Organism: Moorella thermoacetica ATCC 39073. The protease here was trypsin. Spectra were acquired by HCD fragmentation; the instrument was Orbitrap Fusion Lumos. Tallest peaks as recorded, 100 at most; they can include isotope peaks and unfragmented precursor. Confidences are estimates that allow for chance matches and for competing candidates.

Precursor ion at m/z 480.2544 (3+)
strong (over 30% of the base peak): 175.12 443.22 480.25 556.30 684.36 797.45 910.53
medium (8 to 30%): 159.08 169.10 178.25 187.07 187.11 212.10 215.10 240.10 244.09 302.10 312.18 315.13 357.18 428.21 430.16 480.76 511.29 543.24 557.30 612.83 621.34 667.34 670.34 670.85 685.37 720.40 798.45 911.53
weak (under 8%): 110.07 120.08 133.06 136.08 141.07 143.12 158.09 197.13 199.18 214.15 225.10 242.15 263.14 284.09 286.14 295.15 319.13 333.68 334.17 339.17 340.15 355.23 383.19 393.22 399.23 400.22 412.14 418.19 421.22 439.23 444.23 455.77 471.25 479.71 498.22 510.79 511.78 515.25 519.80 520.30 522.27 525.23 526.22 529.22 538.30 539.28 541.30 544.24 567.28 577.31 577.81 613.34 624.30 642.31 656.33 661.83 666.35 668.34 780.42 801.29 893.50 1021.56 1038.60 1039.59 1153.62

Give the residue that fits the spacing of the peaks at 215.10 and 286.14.
The spacing comes out at 71.04. That corresponds to alanine (A), residue mass 71.04.

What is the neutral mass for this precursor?
Mass (neutral) 1437.741 Da, computed as (m/z − 1.00728) × 3.

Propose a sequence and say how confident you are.
VDADQLIQLMHR
How sure: 99%
Alternative assignments: -

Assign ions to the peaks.
110.07: H immonium
158.09: y(1)-NH3
159.08: internal-DA-CO
175.12: y(1)
187.07: internal-DA
187.11: a(2)
214.15: internal-QL-CO
215.10: b(2)
242.15: internal-QL
244.09: internal-DQ
286.14: b(3)
295.15: y(2)-NH3
302.10: internal-DAD
312.18: y(2)
315.13: internal-ADQ
334.17: y(5)-NH3^2+
355.23: internal-QLI
357.18: internal-DQL
399.23: y(6)^2+
428.21: internal-ADQL
430.16: internal-DADQ
443.22: y(3)
444.23: y(3) iso1
455.77: y(7)^2+
480.25: precursor^3+
511.29: y(8)-NH3^2+
511.78: y(8)-NH3^2+ iso1
519.80: y(8)^2+
520.30: y(8)^2+ iso1
529.22: b(5)
539.28: y(4)-NH3
556.30: y(4)
557.30: y(4) iso1
577.31: y(9)^2+
577.81: y(9)^2+ iso1
612.83: y(10)^2+
613.34: y(10)^2+ iso1
624.30: b(6)-H2O
642.31: b(6)
661.83: y(11)-NH3^2+
667.34: y(5)-NH3
668.34: y(5)-NH3 iso1
670.34: y(11)^2+
670.85: y(11)^2+ iso1
684.36: y(5)
685.37: y(5) iso1
780.42: y(6)-NH3
797.45: y(6)
798.45: y(6) iso1
893.50: y(7)-NH3
910.53: y(7)
911.53: y(7) iso1
1021.56: y(8)-NH3
1038.60: y(8)
1153.62: y(9)

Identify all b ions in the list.
b2, b3, b5 and b6.